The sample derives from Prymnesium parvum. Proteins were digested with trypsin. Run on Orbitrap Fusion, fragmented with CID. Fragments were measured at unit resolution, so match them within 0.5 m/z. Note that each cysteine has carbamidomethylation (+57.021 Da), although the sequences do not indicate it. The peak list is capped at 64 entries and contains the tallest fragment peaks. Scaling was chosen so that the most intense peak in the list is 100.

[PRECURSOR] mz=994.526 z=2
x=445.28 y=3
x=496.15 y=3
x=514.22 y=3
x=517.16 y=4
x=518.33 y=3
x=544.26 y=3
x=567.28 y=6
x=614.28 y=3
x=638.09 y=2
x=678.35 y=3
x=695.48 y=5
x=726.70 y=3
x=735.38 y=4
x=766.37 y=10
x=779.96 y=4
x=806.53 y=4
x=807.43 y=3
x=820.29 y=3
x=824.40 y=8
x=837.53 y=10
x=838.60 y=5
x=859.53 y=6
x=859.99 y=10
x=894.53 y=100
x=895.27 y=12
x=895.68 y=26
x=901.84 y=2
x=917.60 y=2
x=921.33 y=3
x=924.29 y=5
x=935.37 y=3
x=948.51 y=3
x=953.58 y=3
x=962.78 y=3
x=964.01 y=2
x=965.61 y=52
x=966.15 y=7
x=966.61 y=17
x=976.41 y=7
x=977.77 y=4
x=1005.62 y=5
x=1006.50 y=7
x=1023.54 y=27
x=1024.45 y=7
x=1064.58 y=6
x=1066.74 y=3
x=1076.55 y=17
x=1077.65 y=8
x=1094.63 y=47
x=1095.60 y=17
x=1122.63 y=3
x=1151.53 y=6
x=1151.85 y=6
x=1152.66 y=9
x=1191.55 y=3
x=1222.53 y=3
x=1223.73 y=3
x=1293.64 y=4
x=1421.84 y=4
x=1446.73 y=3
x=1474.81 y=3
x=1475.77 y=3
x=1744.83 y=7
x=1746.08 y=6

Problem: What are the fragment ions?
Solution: 514.22 [y5+], 894.53 [y9+], 965.61 [y10+], 1064.58 [y11+], 1293.64 [y14+], 1421.84 [y15+], 859.53 [y18++], 895.27 [y19++], 567.28 [b6+], 695.48 [b7+], 766.37 [b8+], 837.53 [b9+], 1023.54 [b11+], 1094.63 [b12+], 1191.55 [b13+], 1474.81 [b16+], 1744.83 [b19+], 948.51 [y10-NH3+], 678.35 [b7-NH3+], 1005.62 [b11-H2O+], 1006.50 [b11-NH3+], 1076.55 [b12-H2O+], 838.60 [b9+ isotope], 1024.45 [b11+ isotope], 1095.60 [b12+ isotope], 1475.77 [b16+ isotope]

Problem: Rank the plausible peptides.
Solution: AQAPAQQAASVAPPSVAQAPK (confident)

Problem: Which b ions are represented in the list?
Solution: b6, b7, b8, b9, b11, b12, b13, b16 and b19.

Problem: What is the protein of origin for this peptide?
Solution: Bestrophin homolog (AB1Y20_003327, A0AB34JB94), residues 464 to 484.

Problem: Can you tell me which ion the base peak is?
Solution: m/z 894.53 is identified as y9+, representing the last 9 residues (PPSVAQAPK), charge 1+.